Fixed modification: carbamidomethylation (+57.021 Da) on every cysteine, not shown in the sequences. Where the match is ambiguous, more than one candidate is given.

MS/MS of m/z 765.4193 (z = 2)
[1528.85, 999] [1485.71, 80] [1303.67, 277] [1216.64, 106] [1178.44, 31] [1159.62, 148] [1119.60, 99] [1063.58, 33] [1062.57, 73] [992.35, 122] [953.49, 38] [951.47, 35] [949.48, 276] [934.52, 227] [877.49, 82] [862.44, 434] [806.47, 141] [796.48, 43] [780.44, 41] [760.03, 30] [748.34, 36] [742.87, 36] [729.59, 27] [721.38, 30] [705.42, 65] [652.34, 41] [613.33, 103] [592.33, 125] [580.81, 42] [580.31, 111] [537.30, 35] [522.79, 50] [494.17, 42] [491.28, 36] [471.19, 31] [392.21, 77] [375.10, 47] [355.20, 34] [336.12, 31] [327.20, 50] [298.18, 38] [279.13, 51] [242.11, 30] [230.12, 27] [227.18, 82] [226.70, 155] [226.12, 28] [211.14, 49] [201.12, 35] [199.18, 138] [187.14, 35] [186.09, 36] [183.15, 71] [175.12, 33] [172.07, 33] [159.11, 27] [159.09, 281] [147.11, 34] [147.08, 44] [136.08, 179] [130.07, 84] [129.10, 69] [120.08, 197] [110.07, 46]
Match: LLSGPLSPNESFLR - very high, 99%
Calculated mass: 1528.8249 Da | Precursor error: -0.6 ppm | Matched intensity: 33% | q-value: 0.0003 | Organism: Homo sapiens | Observed mass: 1528.824 Da | Specificity: one end was not made by the enzyme | Order taken from the database: P8-L13
Peaks accounted for:
m/z 120.08: Imm-F
m/z 175.12: y1
m/z 199.18: a2
m/z 227.18: b2
m/z 242.11: internal SGP
m/z 298.18: internal PLS
m/z 355.20: internal LSGP
m/z 580.31: y10²⁺
m/z 652.34: y12²⁺
m/z 862.44: y7
m/z 949.48: y8
m/z 1062.57: y9
m/z 1159.62: y10
m/z 1216.64: y11
m/z 1303.67: y12

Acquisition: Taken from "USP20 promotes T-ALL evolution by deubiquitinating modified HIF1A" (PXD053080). The sample was prepared from Homo sapiens. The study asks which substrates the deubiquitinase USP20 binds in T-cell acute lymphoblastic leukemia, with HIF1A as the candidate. Conditions of this sample: material: cell lysate immunoprecipitate; genotype: USP20-Flag overexpression; treatment: anti-Flag (USP20-Flag) pull-down. Enzyme: trypsin. Data acquired on Orbitrap Exploris 480. Fragment m/z values are singly charged equivalents where a charge could be assigned, and as recorded otherwise.